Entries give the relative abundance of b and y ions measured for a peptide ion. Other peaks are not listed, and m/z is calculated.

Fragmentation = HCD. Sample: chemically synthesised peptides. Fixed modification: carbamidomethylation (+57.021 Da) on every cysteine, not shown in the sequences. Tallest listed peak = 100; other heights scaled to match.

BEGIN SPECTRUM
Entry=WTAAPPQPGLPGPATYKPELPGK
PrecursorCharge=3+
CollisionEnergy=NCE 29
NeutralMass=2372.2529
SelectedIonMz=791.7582
#m/z	intensité %	attribution
147.113	2	y1
204.134	2	y2
288.134	11	b2
301.187	27	y3
320.687	1	y6^2
359.171	21	b3
384.734	1	y7^2
414.271	5	y4
430.208	14	b4
466.266	1	y8^2
516.790	1	y9^2
527.261	2	b5
543.314	1	y5
600.835	4	y11^2
624.314	1	b6
629.346	2	y12^2
640.366	18	y6
677.872	24	y13^2
734.414	2	y14^2
752.373	6	b7
762.925	1	y15^2
768.461	4	y7
811.451	23	y16^2
867.454	3	b17^2
875.480	2	y17^2
906.447	2	b9
915.981	1	b18^2
924.007	9	y18^2
931.525	3	y8
972.533	100	y19^2
1008.052	4	y20^2
1019.531	3	b10
1032.572	3	y9
1043.570	2	y21^2
1094.094	1	y22^2
1103.609	1	y10
1173.605	1	b12
1200.662	2	y11
1257.684	2	y12
1354.737	15	y13
1467.821	1	y14
1621.895	5	y16
1847.006	1	y18
END SPECTRUM

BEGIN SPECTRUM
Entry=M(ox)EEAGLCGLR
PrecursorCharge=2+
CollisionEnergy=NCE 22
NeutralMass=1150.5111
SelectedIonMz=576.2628
#m/z	intensité %	attribution
175.119	16	y1
277.085	81	b2
345.224	26	y3
406.128	63	b3
477.165	42	b4
505.255	52	y4
534.186	7	b5
618.339	15	y5
647.271	15	b6
675.361	97	y6
746.398	100	y7
807.301	7	b7
875.440	95	y8
977.407	7	b9
1004.483	17	y9
END SPECTRUM

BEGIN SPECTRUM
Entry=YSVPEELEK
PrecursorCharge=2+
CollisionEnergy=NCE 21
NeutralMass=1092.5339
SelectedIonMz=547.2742
#m/z	intensité %	attribution
147.113	1	y1
251.103	19	b2
276.155	1	y2
350.171	7	b3
372.692	7	y6^2
389.239	1	y3
422.227	16	y7^2
447.224	1	b4
518.282	1	y4
576.266	1	b5
647.325	2	y5
744.377	100	y6
818.393	1	b7
843.446	18	y7
930.478	10	y8
END SPECTRUM

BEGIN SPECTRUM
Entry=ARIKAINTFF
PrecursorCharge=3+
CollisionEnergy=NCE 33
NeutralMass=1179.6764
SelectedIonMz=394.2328
#m/z	intensité %	attribution
166.086	100	y1
228.146	7	b2
313.155	2	y2
327.227	7	b6^2
341.230	6	b3
384.248	4	b7^2
434.772	3	b8^2
469.325	8	b4
540.362	16	b5
653.446	9	b6
767.489	11	b7
END SPECTRUM

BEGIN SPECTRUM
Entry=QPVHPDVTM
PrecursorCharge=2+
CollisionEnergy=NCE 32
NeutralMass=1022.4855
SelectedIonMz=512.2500
#m/z	intensité %	attribution
150.058	100	y1
251.106	62	y2
437.725	2	b8^2
448.221	2	y8^2
462.246	3	b4
562.254	7	y5
773.394	2	b7
874.442	3	b8
895.434	3	y8
END SPECTRUM

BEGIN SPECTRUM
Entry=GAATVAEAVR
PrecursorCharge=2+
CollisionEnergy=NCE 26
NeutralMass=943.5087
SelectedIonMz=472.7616
#m/z	intensité %	attribution
129.066	15	b2
175.119	33	y1
200.103	14	b3
273.156	4	y5^2
274.187	9	y2
301.151	18	b4
373.214	6	y7^2
400.219	12	b5
408.732	6	y8^2
474.267	25	y4
545.304	100	y5
644.373	51	y6
745.420	38	y7
816.457	15	y8
END SPECTRUM

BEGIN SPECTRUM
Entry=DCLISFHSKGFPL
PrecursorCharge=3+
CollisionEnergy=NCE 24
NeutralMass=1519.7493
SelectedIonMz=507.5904
#m/z	intensité %	attribution
132.102	2	y1
229.155	20	y2
276.065	43	b2
389.149	11	b3
393.219	4	y7^2
437.200	1	b7^2
466.753	4	y8^2
502.233	2	b4
510.269	37	y9^2
561.340	1	y5
566.811	67	y10^2
573.274	1	b10^2
589.265	1	b5
623.353	100	y11^2
646.808	1	b11^2
648.372	3	y6
695.335	1	b12^2
703.368	3	y12^2
785.430	2	y7
932.499	1	y8
1019.531	2	y9
END SPECTRUM

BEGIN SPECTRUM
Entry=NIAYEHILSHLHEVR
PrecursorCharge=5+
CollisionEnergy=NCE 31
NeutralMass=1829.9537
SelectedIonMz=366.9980
#m/z	intensité %	attribution
175.119	100	y1
270.648	29	y4^2
274.187	36	y2
395.720	17	y6^2
403.230	19	y3
414.235	24	y10^3
439.236	25	y7^2
457.249	9	y11^3
495.778	28	y8^2
511.604	5	y12^3
540.289	49	y4
552.320	18	y9^2
620.849	7	y10^2
646.343	9	b11^2
653.373	33	y5
790.432	5	y6
877.464	9	y7
990.548	10	y8
END SPECTRUM

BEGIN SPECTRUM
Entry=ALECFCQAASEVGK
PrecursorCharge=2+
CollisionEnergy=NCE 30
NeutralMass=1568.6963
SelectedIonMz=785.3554
#m/z	intensité %	attribution
147.113	8	y1
185.128	79	b2
204.134	83	y2
303.203	38	y3
314.171	28	b3
432.245	21	y4
474.202	14	b4
475.224	7	y9^2
519.277	53	y5
548.758	6	y10^2
590.314	57	y6
621.270	8	b5
628.774	24	y11^2
661.352	58	y7
693.295	8	y12^2
749.837	3	y13^2
781.301	2	b6
789.410	39	y8
909.359	5	b7
949.441	100	y9
980.396	8	b8
1051.434	7	b9
1096.509	79	y10
1138.466	1	b10
1256.540	66	y11
1366.577	2	b12
1385.582	27	y12
END SPECTRUM

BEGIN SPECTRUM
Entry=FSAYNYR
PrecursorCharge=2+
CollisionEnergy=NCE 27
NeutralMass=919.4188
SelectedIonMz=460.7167
#m/z	intensité %	attribution
175.119	4	y1
235.108	33	b2
306.145	3	b3
308.148	2	y4^2
338.182	5	y2
343.666	2	y5^2
387.182	2	y6^2
452.225	20	y3
469.208	1	b4
615.289	40	y4
686.326	100	y5
773.358	76	y6
END SPECTRUM